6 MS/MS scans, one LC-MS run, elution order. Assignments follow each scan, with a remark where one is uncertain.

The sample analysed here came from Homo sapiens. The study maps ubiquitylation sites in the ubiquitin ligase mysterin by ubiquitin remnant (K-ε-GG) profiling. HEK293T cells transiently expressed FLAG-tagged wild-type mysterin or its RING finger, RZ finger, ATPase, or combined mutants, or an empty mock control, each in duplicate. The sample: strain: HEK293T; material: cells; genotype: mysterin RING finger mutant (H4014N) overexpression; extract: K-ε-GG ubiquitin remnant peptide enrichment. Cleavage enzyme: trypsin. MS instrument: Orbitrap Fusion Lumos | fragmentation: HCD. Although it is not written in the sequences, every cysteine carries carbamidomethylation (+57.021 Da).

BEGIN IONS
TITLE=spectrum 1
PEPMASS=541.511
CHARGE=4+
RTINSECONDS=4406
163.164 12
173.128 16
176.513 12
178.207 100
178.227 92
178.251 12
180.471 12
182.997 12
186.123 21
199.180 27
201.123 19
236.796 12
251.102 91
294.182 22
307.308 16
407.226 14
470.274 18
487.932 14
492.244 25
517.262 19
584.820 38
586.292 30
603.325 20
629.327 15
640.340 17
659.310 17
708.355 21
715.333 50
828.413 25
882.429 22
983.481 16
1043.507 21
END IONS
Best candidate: DYGK[GG]ESQAKDVIEEYFK
Confidence: 0.55
Other contenders: DYGKESQAK[GG]DVIEEYFK (prob. 0.35)
Same sequence; the site is what is uncertain.
Source protein: Small ribosomal subunit protein eS12 (RPS12, P25398)
Ion assignments, assuming the first:
a2: 251.102
y2: 294.182
y4: 586.292
b11-H2O++: 659.310
y5: 715.333
y6: 828.413

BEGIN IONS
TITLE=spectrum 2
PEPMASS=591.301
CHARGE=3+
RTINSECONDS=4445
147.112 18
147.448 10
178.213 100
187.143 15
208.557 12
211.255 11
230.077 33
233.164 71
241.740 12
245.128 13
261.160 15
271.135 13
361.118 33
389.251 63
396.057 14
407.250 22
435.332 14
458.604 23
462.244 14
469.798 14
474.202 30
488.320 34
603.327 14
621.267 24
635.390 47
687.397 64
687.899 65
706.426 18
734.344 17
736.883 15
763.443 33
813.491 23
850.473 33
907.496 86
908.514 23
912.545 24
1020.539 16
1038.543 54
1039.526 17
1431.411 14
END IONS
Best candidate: FIDNMLMGSGAFVK[GG]K
Confidence: 0.99
Modified residues: a diglycine remnant of ubiquitin on K14
Calculated mass: 1770.8797 Da
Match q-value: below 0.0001
Source protein: Endoribonuclease Dicer (DICER1, Q9UPY3)
Ion assignments:
y1: 147.112
internal DN: 230.077
a2: 233.164
b2: 261.160
internal DNM: 361.118
y2: 389.251
internal IDNM: 474.202
y3: 488.320
b5: 621.267
y4: 635.390
y5: 706.426
b6: 734.344
y6: 763.443
y7: 850.473
y8: 907.496
y9-H2O: 1020.539
y9: 1038.543

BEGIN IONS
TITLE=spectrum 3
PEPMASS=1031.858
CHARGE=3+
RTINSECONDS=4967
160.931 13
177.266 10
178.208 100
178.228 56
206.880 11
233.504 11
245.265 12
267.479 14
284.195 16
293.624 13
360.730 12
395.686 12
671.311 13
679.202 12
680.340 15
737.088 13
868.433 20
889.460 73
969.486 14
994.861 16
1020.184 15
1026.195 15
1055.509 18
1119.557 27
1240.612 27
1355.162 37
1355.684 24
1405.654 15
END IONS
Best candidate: GILTTEK[GG]QNFLLFDMTTHPVTNTTEK
Confidence: 0.60
Ion assignments:
b3: 284.195
y12++: 680.340
y8: 889.460
prec-NH3+++: 1026.195
y22++: 1355.162

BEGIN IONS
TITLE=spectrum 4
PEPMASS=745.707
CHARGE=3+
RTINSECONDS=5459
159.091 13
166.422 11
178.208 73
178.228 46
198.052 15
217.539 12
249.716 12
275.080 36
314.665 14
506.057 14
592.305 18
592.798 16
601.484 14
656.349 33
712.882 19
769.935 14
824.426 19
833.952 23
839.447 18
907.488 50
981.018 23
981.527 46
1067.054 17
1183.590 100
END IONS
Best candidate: NCFFEIIKPFDK[GG]YIMR
Confidence: 0.90
Modified residues: a diglycine remnant of ubiquitin on K12
Calculated mass: 2234.1017 Da
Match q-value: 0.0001
Source protein: SURP and G-patch domain-containing protein 2 (SUGP2, Q8IX01)
Ion assignments:
b2: 275.080
y8++: 592.305
y9++: 656.349
y10++: 712.882
y12++: 833.952
y13++: 907.488
y14++: 981.018
y14++ isotope: 981.527
y8: 1183.590

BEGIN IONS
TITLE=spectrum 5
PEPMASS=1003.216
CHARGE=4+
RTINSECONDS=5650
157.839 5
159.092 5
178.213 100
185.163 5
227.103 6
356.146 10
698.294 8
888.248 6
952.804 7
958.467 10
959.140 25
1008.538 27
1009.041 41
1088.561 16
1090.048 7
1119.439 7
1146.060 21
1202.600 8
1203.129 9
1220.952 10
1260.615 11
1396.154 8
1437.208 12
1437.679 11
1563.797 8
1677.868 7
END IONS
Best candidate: GFTDADNTWEPEENLDCPELIEAFLNSQKAGK[GG]EK
Confidence: 0.30
Other contenders: GFTDADNTWEPEENLDCPELIEAFLNSQK[GG]AGKEK (prob. 0.25)
Same sequence; the site is what is uncertain.
Ion assignments, assuming the first:
Imm-W: 159.092
internal EPE: 356.146
internal PEENLD: 698.294
y24+++: 958.467
y17++: 1008.538
y17++ isotope: 1009.041
y18++: 1088.561
b10-H2O: 1119.439
y19++: 1146.060
y20++: 1202.600
y24++: 1437.208
y13: 1563.797

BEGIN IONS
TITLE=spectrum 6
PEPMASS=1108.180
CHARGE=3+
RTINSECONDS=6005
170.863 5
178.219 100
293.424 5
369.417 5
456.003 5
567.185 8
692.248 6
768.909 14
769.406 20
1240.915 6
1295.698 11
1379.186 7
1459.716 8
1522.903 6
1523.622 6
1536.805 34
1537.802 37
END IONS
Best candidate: DGSFCPIVMCGDFNSVPGSPLYSFIK[GG]EGK
Confidence: 0.45
Other contenders: DGSFCPIVMCGDFNSVPGSPLYSFIKEGK[GG] (prob. 0.15)
Same sequence; the site is what is uncertain.
Ion assignments, assuming the first:
b5: 567.185
y13++: 768.909
y13++ isotope: 769.406
y10: 1295.698
y13: 1536.805
y13 isotope: 1537.802